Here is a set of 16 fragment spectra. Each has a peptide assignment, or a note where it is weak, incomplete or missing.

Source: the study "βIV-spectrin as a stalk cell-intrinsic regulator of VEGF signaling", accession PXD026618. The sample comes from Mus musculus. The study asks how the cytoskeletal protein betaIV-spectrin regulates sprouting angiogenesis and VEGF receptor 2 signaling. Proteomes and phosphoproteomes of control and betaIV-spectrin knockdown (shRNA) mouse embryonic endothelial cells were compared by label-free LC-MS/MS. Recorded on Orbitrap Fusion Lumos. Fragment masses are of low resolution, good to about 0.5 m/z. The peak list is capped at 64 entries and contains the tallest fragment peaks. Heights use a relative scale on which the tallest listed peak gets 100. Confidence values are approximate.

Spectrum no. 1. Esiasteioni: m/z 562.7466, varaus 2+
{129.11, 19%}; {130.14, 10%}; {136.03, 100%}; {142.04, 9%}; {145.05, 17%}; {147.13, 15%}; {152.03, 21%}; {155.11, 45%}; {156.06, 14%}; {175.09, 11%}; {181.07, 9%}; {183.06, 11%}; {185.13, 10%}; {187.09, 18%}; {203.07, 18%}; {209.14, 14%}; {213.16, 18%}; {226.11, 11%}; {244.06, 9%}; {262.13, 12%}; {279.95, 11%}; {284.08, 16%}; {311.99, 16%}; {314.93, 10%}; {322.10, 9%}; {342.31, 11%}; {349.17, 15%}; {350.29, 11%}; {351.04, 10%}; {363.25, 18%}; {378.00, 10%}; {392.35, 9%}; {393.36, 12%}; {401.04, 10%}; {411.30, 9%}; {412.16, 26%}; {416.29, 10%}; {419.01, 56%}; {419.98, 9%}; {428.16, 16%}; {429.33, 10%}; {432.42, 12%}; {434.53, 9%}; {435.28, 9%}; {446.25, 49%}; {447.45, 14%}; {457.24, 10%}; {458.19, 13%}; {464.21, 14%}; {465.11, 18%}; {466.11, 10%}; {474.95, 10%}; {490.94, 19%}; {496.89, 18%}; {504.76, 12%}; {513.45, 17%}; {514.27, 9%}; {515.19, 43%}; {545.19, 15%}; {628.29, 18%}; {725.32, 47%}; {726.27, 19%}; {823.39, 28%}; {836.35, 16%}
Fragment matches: 129.11 y1-H2O, 145.05 a2, 147.13 y1, 155.11 b2-H2O, 262.13 y2, 284.08 b3-H2O, 349.17 y3, 446.25 y4, 515.19 y5-H3PO4, 628.29 y6-H3PO4, 725.32 y7-H3PO4, 823.39 y7
Candidates:
1) ATEPLS(+79.97)PSDK (0.98)
Precursor error: -1.1 ppm

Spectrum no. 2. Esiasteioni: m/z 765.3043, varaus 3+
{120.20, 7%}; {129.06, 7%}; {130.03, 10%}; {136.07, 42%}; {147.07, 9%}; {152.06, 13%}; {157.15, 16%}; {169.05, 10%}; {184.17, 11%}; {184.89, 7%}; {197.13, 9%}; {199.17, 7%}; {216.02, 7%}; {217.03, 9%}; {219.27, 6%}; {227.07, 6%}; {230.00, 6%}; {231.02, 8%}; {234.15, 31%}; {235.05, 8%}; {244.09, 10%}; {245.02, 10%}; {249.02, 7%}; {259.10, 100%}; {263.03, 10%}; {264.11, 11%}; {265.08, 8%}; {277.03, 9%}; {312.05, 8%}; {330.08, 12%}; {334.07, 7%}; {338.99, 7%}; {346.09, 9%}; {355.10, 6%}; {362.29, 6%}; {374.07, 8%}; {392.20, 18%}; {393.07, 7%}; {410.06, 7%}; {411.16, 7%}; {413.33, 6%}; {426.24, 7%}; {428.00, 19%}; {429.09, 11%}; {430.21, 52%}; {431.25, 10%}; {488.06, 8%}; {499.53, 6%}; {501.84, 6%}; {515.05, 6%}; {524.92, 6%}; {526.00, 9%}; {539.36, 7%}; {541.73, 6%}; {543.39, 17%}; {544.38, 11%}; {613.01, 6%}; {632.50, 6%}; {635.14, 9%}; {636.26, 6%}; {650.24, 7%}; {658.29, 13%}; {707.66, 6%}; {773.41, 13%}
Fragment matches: nothing assigned
Candidates: unassigned

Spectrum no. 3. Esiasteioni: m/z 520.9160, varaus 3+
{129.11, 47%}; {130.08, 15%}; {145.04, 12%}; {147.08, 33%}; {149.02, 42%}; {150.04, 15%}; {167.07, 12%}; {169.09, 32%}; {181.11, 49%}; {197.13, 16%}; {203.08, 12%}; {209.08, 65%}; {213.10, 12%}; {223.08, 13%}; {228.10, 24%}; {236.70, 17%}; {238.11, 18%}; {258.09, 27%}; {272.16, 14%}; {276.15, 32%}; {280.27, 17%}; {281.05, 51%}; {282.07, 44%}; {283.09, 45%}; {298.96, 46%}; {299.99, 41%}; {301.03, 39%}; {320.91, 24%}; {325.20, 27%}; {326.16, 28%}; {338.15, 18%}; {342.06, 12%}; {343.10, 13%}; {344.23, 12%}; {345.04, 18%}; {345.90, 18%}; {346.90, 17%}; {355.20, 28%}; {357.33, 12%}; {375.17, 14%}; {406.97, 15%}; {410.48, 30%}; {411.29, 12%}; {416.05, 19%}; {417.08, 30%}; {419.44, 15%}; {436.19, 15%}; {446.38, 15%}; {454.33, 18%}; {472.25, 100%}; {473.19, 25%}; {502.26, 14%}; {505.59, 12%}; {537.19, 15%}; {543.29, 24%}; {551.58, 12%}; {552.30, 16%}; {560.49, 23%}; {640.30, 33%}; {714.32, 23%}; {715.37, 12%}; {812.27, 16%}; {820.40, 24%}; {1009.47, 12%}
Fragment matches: 129.11 y1-H2O, 147.08 y1, 209.08 b2-H2O, 236.70 y4^2, 258.09 y2-H2O, 272.16 y5^2, 276.15 y2, 320.91 y6^2, 326.16 b3, 355.20 y7-H3PO4^2, 375.17 y3, 419.44 y8-H3PO4^2, 436.19 b4-H2O, 454.33 b4 or y4-H2O, 472.25 y4, 473.19 y4 iso1, 537.19 b5-H2O, 543.29 y5, 640.30 y6, 1009.47 y10-H3PO4
Candidates:
1) EPVQTAQS(+79.97)PAPVEK (0.98)
Precursor error: +1.9 ppm

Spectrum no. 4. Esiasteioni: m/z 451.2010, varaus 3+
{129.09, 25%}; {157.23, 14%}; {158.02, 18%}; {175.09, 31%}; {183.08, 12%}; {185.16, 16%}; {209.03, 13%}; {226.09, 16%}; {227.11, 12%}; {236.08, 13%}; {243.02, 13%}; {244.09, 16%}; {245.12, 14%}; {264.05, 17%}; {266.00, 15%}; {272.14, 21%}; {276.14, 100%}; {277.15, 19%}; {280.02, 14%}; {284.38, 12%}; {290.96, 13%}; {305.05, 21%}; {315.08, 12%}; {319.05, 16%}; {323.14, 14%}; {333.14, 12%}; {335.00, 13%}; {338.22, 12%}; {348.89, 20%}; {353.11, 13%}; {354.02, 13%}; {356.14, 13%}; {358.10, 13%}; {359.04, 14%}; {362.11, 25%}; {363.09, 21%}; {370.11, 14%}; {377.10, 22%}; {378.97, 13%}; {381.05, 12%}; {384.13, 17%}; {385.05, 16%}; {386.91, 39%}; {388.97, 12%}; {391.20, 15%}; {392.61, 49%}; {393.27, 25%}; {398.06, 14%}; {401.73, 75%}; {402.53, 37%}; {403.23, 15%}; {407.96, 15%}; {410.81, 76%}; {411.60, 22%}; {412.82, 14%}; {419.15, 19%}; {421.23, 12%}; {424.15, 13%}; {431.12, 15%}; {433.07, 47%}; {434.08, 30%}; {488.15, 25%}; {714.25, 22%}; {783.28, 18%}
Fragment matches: 175.09 y1, 276.14 y2, 315.08 a3, 391.20 y3, 433.07 b7^2, 488.15 y4, 714.25 y6
Candidates:
1) LDNKS(+79.97)PEPDTR (0.90)
Precursor error: -0.4 ppm

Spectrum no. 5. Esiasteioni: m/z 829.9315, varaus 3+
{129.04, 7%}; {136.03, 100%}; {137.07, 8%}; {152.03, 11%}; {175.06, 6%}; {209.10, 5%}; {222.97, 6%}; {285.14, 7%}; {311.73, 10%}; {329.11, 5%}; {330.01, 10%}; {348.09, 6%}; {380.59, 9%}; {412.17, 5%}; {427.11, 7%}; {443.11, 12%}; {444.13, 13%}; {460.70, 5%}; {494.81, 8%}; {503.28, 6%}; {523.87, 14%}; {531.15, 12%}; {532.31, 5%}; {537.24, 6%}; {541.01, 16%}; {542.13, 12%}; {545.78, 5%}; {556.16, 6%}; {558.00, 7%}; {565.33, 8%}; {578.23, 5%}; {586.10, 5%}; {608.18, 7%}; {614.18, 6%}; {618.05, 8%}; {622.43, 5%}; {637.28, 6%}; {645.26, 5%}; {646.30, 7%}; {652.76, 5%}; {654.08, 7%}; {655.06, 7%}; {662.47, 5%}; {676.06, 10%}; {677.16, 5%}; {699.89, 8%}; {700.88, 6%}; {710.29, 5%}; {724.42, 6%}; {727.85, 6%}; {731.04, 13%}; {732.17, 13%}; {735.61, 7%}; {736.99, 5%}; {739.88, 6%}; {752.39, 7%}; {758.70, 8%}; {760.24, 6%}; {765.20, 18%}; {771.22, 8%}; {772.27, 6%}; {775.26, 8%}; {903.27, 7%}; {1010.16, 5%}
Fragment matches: nothing assigned
Candidates: no peptide assigned

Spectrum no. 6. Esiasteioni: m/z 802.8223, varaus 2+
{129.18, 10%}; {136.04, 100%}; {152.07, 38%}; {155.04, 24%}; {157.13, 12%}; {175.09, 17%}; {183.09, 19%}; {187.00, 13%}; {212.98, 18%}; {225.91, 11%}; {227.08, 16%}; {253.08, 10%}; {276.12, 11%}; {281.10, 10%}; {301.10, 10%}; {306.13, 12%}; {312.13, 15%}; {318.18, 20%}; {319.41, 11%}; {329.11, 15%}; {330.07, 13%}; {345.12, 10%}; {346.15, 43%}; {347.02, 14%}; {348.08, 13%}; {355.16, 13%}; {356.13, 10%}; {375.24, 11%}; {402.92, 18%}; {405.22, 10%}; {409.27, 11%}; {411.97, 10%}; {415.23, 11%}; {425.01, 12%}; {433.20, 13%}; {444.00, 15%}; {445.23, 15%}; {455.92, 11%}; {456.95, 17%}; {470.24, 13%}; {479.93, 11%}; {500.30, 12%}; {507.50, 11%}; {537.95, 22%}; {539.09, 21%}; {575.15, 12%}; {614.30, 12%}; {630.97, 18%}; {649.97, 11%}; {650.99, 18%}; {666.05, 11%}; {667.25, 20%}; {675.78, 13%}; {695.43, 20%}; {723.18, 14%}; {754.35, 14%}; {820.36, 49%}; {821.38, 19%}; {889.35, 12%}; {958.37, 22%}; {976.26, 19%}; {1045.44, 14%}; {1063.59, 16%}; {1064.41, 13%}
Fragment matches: 136.04 Imm-Y, 175.09 y1, 183.09 b2-H3PO4, 253.08 a2, 276.12 y2, 281.10 b2, 346.15 b3-H3PO4, 375.24 y3, 433.20 b4-H3PO4, 444.00 b3, 723.18 y7, 820.36 y8, 821.38 y8 iso1, 889.35 y9-H3PO4, 976.26 y10-H3PO4
Candidates:
1) S(+79.97)LYSSS(+79.97)PGGAYVTR (0.95)
Precursor error: -1.3 ppm

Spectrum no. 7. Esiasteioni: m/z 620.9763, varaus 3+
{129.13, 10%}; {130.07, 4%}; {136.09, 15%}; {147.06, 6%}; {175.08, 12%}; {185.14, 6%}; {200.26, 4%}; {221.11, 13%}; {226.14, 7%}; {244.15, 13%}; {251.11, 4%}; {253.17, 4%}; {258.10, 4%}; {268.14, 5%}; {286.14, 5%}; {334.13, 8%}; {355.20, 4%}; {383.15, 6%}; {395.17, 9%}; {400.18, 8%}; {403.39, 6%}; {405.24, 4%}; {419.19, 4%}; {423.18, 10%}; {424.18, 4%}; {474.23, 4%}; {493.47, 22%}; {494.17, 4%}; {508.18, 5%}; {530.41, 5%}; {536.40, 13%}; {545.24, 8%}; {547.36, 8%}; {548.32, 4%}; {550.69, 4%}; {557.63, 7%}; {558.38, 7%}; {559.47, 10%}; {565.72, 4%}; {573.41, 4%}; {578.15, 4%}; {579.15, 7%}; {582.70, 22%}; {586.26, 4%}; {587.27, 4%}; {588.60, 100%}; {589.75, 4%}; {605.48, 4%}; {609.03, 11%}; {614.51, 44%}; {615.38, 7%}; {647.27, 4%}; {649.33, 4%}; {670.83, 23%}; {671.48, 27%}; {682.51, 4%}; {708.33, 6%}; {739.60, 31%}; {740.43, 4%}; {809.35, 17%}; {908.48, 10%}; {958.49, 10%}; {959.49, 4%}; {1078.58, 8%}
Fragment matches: 175.08 y1, 383.15 y3-NH3, 400.18 y3, 403.39 b7-H3PO4^2, 423.18 b4-H3PO4, 493.47 y12^3, 536.40 y13^3 or b5-H3PO4, 547.36 y4, 548.32 y4 iso1, 559.47 b10-H3PO4^2, 588.60 p-H3PO4^3, 609.03 b11-H3PO4^2, 614.51 y10^2, 670.83 y11^2, 682.51 b12-H3PO4^2, 739.60 y12^2, 958.49 y8, 959.49 y8 iso1
Candidates:
1) S(+79.97)SEHLLRPSQVFPQR (0.60)
2) SS(+79.97)EHLLRPSQVFPQR (0.35)
The fragments leave the site open.

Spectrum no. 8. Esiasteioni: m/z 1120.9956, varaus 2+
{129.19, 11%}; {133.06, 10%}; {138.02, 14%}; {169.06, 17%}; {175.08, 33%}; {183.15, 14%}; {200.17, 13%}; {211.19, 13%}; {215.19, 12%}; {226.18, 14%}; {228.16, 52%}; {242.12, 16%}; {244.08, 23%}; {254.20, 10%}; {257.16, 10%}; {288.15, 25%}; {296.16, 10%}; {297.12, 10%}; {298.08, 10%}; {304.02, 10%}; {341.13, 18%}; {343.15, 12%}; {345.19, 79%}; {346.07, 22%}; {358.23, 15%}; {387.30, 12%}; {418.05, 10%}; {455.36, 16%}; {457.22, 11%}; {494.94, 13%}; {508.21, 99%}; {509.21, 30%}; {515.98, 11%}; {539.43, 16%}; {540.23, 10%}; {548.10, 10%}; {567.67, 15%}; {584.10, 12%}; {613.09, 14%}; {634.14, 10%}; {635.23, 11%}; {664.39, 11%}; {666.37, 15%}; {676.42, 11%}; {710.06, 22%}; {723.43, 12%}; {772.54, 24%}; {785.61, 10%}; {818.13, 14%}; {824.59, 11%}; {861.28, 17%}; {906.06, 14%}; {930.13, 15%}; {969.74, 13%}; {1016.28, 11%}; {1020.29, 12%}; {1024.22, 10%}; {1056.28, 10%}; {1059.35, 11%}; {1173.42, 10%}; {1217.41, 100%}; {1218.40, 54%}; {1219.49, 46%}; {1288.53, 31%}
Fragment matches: 129.19 b2, 175.08 y1, 226.18 b3, 254.20 y2-H2O, 387.30 y3, 508.21 b6-H2O, 509.21 b6-H2O iso1, 676.42 b7-NH3, 785.61 y6
Candidates:
1) AGPRGSS(+79.97)PDQYPYRNQDPR (0.50)
2) AGPRGSSPDQY(+79.97)PYRNQDPR (0.20)
3) AGPRGSSPDQYPY(+79.97)RNQDPR (0.15)
The fragments leave the site open.

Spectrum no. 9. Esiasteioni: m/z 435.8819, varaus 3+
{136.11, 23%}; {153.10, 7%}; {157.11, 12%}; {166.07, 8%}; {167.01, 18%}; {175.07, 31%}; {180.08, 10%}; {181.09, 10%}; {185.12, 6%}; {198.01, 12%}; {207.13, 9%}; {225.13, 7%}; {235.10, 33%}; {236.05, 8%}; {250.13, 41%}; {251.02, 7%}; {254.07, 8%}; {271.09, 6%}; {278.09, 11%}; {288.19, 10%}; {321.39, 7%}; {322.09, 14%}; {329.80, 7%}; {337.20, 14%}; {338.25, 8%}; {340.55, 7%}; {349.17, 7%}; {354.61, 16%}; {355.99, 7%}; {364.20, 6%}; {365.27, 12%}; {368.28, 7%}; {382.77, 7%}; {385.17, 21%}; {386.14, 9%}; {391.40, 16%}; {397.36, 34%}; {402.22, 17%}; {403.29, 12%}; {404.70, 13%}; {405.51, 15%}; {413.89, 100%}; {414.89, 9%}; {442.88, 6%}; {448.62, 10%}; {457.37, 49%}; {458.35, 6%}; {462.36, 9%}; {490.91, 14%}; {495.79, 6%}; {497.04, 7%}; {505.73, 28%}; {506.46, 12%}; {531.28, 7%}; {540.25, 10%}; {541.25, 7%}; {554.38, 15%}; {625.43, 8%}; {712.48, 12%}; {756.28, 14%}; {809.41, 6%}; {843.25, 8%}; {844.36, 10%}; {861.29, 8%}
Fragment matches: 157.11 y1-H2O, 175.07 y1, 198.01 b2-H3PO4, 278.09 b2-H2O, 288.19 y2, 322.09 y5^2, 365.27 y6^2, 368.28 y3-NH3, 385.17 y3, 413.89 y7^2, 457.37 y8^2, 505.73 y9^2, 540.25 y10-H3PO4^2
Candidates:
1) QS(+79.97)PSPSTRPIR (0.99)
Precursor error: +0.0 ppm

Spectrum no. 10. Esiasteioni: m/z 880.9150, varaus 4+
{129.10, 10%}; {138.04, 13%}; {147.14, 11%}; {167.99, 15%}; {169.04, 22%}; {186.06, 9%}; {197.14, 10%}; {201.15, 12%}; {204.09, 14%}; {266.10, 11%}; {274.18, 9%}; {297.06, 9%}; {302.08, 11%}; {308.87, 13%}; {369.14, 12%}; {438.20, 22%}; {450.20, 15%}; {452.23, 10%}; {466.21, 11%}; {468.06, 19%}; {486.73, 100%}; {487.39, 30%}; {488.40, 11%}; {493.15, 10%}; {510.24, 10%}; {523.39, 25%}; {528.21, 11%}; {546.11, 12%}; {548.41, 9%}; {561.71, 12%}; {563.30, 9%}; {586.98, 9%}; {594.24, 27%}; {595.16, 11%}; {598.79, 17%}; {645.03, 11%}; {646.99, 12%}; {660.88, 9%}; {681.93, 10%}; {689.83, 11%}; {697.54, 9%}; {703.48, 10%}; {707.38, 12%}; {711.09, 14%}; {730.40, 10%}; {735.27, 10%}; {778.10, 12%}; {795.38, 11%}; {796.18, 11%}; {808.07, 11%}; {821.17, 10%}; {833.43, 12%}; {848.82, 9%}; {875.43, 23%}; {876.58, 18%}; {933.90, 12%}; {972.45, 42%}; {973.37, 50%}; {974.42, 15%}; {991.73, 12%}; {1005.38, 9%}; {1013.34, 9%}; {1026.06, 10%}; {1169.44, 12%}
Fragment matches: nothing assigned
Candidates: no reliable match

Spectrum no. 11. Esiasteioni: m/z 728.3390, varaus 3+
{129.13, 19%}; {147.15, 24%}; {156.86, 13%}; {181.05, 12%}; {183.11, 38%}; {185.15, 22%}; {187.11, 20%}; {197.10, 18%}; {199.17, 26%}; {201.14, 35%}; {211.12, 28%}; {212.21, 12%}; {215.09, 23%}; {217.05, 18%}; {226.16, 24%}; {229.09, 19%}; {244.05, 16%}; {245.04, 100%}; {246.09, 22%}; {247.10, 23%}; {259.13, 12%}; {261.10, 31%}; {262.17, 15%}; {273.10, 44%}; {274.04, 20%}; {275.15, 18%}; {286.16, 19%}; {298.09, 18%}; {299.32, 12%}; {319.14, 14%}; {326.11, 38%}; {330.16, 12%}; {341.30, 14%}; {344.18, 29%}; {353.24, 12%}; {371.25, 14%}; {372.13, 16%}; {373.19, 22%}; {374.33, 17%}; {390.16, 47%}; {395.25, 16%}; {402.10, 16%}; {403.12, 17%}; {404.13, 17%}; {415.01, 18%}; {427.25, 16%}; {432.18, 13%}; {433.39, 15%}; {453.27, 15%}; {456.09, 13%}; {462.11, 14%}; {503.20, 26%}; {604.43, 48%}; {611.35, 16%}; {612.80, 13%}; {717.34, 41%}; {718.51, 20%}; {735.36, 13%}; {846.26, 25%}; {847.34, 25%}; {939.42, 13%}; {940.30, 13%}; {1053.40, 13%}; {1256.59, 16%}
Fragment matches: nothing assigned
Candidates: unidentified

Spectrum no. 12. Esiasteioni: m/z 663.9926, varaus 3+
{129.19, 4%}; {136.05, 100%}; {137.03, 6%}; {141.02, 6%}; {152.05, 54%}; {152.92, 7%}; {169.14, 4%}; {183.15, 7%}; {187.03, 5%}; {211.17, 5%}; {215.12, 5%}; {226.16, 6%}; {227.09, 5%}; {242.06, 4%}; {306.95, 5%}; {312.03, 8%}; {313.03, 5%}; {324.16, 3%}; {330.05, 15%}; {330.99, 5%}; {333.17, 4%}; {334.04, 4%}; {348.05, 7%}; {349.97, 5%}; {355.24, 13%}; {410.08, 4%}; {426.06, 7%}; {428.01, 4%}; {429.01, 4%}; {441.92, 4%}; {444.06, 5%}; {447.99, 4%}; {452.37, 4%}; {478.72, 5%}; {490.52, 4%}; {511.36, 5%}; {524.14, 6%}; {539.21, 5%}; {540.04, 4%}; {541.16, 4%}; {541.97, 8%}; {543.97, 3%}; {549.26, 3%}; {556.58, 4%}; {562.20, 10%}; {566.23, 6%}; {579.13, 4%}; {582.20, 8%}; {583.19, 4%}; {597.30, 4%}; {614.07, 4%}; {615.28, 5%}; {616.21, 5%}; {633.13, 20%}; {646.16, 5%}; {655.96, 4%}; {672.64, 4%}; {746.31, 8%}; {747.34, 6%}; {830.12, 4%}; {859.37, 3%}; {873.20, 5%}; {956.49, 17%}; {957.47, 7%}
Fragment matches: 187.03 b2, 333.17 y3, 478.72 y9^2, 511.36 b5-H3PO4, 562.20 y5, 582.20 b6-H3PO4, 583.19 b6-H3PO4 iso1, 615.28 y6-H2O, 633.13 y6, 655.96 y13^2, 746.31 y7, 956.49 y9, 957.47 y9 iso1
Candidates:
1) SVT(+79.97)IQAPAGEPLLANDSAR (0.60)
2) S(+79.97)VTIQAPAGEPLLANDSAR (0.40)
The fragments leave the site open.

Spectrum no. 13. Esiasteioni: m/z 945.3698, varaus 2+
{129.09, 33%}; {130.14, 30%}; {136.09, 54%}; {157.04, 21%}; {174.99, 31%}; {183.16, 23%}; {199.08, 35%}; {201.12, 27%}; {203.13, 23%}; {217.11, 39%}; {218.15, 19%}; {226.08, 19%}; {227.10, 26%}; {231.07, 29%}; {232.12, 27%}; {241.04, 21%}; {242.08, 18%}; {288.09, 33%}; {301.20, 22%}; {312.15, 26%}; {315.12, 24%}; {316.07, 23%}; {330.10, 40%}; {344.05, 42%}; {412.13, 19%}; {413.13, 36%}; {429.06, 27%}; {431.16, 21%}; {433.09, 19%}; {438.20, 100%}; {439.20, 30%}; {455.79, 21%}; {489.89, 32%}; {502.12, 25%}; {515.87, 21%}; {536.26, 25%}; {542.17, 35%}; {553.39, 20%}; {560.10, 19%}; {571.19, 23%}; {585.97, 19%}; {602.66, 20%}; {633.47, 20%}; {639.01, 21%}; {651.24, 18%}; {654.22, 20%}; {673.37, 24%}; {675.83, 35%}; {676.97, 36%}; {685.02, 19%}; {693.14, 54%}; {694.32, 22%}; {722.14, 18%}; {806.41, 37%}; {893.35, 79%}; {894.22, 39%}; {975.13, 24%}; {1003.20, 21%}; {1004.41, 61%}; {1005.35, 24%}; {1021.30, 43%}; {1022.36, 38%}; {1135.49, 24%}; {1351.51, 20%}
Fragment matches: 157.04 y1-H2O, 174.99 y1, 203.13 a2, 231.07 b2, 301.20 y3-H3PO4, 344.05 b3, 413.13 b4-H2O, 431.16 b4, 438.20 y4-H3PO4, 439.20 y4-H3PO4 iso1, 536.26 y4, 542.17 b5-H2O, 553.39 y5-H3PO4, 560.10 b5, 651.24 y5, 673.37 b6
Candidates:
1) DDISEIQSLAS(+79.97)DHS(+79.97)GR (0.95)
Precursor error: +0.5 ppm

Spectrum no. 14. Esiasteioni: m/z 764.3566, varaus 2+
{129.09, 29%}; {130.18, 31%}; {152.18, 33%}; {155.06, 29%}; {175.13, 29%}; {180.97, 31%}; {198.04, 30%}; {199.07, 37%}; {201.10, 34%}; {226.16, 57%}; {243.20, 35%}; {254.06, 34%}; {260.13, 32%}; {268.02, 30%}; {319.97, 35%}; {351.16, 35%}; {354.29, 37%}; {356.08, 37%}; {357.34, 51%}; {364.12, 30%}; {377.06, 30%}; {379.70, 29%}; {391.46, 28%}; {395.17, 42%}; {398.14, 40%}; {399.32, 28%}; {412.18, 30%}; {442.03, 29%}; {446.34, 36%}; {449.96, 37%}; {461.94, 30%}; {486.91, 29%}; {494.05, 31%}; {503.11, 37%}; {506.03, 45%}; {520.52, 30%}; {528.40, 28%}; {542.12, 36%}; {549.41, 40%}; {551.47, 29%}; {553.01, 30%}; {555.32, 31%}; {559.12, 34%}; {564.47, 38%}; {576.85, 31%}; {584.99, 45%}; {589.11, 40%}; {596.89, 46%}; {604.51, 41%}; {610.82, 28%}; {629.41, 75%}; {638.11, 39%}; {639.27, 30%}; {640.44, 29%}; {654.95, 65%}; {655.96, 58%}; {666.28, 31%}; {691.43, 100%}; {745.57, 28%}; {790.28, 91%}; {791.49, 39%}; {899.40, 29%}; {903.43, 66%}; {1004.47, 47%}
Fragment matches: 155.06 b2-H2O, 175.13 y1, 260.13 b3, 446.34 y4, 503.11 y5, 506.03 b5-H2O, 604.51 y6, 691.43 y7, 790.28 y8, 903.43 y9, 1004.47 y10
Candidates:
1) ATSPS(+79.97)TLVSTGPSSR (0.45)
2) ATS(+79.97)PSTLVSTGPSSR (0.40)
3) AT(+79.97)SPSTLVSTGPSSR (0.10)
The fragments leave the site open.

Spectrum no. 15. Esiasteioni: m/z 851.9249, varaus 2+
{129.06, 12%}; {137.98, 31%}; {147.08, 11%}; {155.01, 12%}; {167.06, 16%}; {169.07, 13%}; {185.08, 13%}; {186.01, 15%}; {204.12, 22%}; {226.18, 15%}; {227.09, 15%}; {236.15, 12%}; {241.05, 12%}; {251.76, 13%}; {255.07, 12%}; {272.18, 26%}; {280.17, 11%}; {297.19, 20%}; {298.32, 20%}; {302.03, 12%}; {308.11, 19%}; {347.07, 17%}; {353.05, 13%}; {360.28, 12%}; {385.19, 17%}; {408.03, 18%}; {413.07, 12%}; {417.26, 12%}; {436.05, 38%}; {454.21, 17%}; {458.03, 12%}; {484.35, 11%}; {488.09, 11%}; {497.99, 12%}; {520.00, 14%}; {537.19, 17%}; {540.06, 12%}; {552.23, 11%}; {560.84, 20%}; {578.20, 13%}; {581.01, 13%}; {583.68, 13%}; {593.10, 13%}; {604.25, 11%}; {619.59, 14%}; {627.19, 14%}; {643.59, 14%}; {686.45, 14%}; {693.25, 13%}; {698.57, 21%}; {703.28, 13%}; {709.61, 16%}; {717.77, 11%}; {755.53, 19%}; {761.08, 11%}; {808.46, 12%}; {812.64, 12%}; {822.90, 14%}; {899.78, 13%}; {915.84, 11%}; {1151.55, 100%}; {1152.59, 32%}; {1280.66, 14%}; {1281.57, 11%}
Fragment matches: 255.07 b2, 272.18 y2, 385.19 y3, 454.21 b5-H3PO4, 484.35 y4, 552.23 b5, 698.57 y6, 808.46 y14^2, 812.64 y7, 1151.55 y10, 1152.59 y10 iso1, 1280.66 y11, 1281.57 y11 iso1
Candidates:
1) SS(+79.97)PAEPELNTIVIPR (0.85)
2) S(+79.97)SPAEPELNTIVIPR (0.15)
The fragments leave the site open.
Precursor error: +0.8 ppm

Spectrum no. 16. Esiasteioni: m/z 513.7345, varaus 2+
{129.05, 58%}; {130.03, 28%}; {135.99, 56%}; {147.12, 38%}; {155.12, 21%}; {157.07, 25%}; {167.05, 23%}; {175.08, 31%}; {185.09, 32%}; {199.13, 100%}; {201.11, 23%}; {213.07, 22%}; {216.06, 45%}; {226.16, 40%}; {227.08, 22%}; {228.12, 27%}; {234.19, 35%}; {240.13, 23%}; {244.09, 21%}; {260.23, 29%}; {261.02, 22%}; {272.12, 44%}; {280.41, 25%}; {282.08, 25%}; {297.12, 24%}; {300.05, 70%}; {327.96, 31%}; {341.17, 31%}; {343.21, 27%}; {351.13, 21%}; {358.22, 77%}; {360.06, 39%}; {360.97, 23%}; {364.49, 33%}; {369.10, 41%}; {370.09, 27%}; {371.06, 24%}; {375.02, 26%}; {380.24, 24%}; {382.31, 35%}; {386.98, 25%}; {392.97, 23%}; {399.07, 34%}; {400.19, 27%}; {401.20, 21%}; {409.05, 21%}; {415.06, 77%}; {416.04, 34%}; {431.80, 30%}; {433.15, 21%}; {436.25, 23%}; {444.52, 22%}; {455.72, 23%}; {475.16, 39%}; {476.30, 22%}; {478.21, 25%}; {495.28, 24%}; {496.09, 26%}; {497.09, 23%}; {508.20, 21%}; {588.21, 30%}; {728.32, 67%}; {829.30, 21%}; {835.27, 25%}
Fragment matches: 157.07 y1-H2O, 175.08 y1, 201.11 b2, 240.13 b3-H2O, 341.17 b4-H3PO4, 360.06 y3, 475.16 y4, 588.21 y5, 728.32 y7-H3PO4, 829.30 y8-H3PO4, 835.27 b8-NH3
Candidates:
1) VTGT(+79.97)LDANR (0.95)
Precursor error: +0.2 ppm